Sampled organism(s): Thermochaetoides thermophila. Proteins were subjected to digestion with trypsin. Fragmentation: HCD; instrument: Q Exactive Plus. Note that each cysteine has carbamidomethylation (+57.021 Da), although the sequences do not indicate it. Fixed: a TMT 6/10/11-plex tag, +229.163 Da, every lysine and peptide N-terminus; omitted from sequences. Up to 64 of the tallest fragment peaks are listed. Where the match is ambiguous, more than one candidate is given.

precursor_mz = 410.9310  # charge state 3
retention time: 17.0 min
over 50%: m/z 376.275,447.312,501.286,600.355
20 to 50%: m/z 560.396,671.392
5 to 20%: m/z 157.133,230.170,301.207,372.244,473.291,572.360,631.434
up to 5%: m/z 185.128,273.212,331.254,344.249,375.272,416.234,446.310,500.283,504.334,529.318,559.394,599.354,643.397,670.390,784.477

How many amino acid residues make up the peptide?
The peptide is 8 residues long.

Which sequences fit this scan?
AAEVALAK
Probability: 99%

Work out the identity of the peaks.
447.312 y(2); 501.286 b(3); 600.355 b(4); 376.275 y(1); 671.392 b(5); 560.396 y(3); 372.244 b(2); 473.291 a(3); 230.170 intact tag; 572.360 a(4); 157.133 AL-CO internal; 301.207 b(1); 631.434 y(4); 643.397 a(5); 185.128 AL internal; 344.249 a(2); 273.212 a(1); 784.477 b(6)

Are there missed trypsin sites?
Zero.